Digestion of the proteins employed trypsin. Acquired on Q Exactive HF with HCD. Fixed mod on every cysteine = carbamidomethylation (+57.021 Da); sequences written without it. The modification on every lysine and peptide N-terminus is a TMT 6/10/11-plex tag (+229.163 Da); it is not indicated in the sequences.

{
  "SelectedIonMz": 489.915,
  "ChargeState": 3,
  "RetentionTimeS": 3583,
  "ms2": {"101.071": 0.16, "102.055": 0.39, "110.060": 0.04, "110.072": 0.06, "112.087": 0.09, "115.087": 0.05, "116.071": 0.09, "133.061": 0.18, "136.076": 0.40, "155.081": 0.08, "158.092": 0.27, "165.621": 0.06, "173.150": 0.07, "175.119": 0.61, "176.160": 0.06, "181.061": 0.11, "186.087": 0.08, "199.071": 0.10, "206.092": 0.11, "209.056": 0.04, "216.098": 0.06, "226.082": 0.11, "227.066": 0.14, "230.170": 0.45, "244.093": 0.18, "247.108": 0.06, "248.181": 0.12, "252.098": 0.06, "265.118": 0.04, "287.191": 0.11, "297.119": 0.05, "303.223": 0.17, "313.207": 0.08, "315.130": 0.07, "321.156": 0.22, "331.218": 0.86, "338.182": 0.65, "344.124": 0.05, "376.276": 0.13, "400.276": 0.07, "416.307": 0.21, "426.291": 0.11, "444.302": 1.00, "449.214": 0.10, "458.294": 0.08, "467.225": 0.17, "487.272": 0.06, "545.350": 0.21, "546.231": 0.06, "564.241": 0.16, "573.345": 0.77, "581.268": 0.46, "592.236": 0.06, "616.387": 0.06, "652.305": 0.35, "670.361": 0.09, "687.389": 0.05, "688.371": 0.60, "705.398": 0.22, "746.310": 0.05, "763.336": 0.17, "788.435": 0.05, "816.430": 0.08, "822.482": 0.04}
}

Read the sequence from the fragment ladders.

The neutral mass calculated from the precursor m/z 489.915 and charge 3+ is 1466.723 Da.

The y-ion series, read from the C-terminus, with a start of 19.018 (water plus a proton):
y1 175.119: +156.101 = R
y2 338.182: +163.063 = Y
y3 467.225: +129.043 = E
y4 581.268: +114.043 = N
y5 652.305: +71.037 = A
Subtracting the last y ion from MH+: 815.43 = residues not identified by this step

b series read N-terminus first; origin at a proton (1.007):
b1 331.218: +330.211 = T with the terminal +229.16
b2 444.302: +113.084 = L/I
b3 573.345: +129.043 = E
b4 688.371: +115.026 = D
b5 816.430: +128.059 = Q

The spectrum matches TLEDQANEYR, whose calculated mass is 1466.720 Da. Note that the steps do not separate L from I.

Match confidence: high
Interpreted peaks: 444.302 (b2), 331.218 (b1), 573.345 (b3), 338.182 (y2), 175.119 (y1), 688.371 (b4), 581.268 (y4), 230.170 (intact tag), 136.076 (imm(Y)), 102.055 (imm(E)), 652.305 (y5), 158.092 (y1-NH3), 321.156 (y2-NH3), 416.307 (a2), 545.350 (a3), 244.093 (internal DQ), 303.223 (a1), 763.336 (y6-NH3), 467.225 (y3), 564.241 (y4-NH3), 101.071 (imm(Q)), 426.291 (b2-H2O), 449.214 (y3-H2O), 670.361 (b4-H2O), 112.087 (imm(R-NH3)), 816.430 (b5), 186.087 (internal AN), 315.130 (internal DQA), 216.098 (internal DQ-CO), 788.435 (a5)